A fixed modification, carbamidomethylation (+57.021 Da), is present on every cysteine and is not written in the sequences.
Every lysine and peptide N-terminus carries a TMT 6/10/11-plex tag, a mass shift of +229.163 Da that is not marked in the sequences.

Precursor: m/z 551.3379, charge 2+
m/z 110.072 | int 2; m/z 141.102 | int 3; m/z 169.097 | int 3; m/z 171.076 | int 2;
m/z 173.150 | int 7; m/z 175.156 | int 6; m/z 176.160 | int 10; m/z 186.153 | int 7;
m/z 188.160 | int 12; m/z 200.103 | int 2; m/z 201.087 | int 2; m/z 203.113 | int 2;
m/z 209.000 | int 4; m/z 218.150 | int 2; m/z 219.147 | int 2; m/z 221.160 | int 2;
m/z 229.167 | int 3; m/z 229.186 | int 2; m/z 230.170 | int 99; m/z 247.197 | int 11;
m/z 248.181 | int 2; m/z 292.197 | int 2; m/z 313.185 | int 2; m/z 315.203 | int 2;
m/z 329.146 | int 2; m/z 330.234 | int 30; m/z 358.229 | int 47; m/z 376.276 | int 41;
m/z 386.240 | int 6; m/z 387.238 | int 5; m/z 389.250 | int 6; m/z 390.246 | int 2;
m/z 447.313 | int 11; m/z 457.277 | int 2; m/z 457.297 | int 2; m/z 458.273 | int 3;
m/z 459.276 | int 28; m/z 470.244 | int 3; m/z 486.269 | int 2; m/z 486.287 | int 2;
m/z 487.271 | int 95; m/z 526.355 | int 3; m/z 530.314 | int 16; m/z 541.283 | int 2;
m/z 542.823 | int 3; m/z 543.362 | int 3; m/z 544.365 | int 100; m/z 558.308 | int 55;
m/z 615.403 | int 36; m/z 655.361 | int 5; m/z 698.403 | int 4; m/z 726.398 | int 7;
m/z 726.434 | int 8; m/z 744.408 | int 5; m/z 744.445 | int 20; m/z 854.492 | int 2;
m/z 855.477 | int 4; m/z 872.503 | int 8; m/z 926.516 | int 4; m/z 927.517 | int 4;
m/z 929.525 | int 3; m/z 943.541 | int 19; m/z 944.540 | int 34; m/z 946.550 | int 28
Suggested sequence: GAEAPAK (confidence 65%) or GAEPAAK (confidence 10%)
Two adjacent residues could be the other way round.
Ion assignments (best match):
m/z 110.072 | int 2 | ion unknown; m/z 141.102 | int 3 | ion internal AP-28; m/z 169.097 | int 3 | ion internal AP; m/z 171.076 | int 2 | ion unknown;
m/z 173.150 | int 7 | ion unknown; m/z 175.156 | int 6 | ion unknown; m/z 176.160 | int 10 | ion unknown; m/z 186.153 | int 7 | ion unknown;
m/z 188.160 | int 12 | ion unknown; m/z 200.103 | int 2 | ion unknown; m/z 201.087 | int 2 | ion internal AE; m/z 203.113 | int 2 | ion unknown;
m/z 209.000 | int 4 | ion unknown; m/z 218.150 | int 2 | ion unknown; m/z 219.147 | int 2 | ion unknown; m/z 221.160 | int 2 | ion unknown;
m/z 229.167 | int 3 | ion unknown; m/z 229.186 | int 2 | ion unknown; m/z 230.170 | int 99 | ion intact tag; m/z 247.197 | int 11 | ion unknown;
m/z 248.181 | int 2 | ion unknown; m/z 292.197 | int 2 | ion unknown; m/z 313.185 | int 2 | ion unknown; m/z 315.203 | int 2 | ion unknown;
m/z 329.146 | int 2 | ion unknown; m/z 330.234 | int 30 | ion a2; m/z 358.229 | int 47 | ion b2; m/z 376.276 | int 41 | ion y1;
m/z 386.240 | int 6 | ion unknown; m/z 387.238 | int 5 | ion unknown; m/z 389.250 | int 6 | ion unknown; m/z 390.246 | int 2 | ion unknown;
m/z 447.313 | int 11 | ion y2; m/z 457.277 | int 2 | ion unknown; m/z 457.297 | int 2 | ion unknown; m/z 458.273 | int 3 | ion unknown;
m/z 459.276 | int 28 | ion a3; m/z 470.244 | int 3 | ion unknown; m/z 486.269 | int 2 | ion unknown; m/z 486.287 | int 2 | ion unknown;
m/z 487.271 | int 95 | ion b3; m/z 526.355 | int 3 | ion y3-18; m/z 530.314 | int 16 | ion a4; m/z 541.283 | int 2 | ion unknown;
m/z 542.823 | int 3 | ion precursor-17^2; m/z 543.362 | int 3 | ion unknown; m/z 544.365 | int 100 | ion y3; m/z 558.308 | int 55 | ion b4;
m/z 615.403 | int 36 | ion y4; m/z 655.361 | int 5 | ion b5; m/z 698.403 | int 4 | ion a6; m/z 726.398 | int 7 | ion b6;
m/z 726.434 | int 8 | ion y5-18; m/z 744.408 | int 5 | ion unknown; m/z 744.445 | int 20 | ion y5; m/z 854.492 | int 2 | ion unknown;
m/z 855.477 | int 4 | ion unknown; m/z 872.503 | int 8 | ion unknown; m/z 926.516 | int 4 | ion unknown; m/z 927.517 | int 4 | ion unknown;
m/z 929.525 | int 3 | ion unknown; m/z 943.541 | int 19 | ion unknown; m/z 944.540 | int 34 | ion unknown; m/z 946.550 | int 28 | ion unknown

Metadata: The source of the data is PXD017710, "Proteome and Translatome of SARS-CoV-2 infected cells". organism=Homo sapiens. Sample conditions: run type: fraction series; material: cells; fraction: 3. Digestion protease: trypsin. MS/MS on Q Exactive HF, fragmentation by HCD.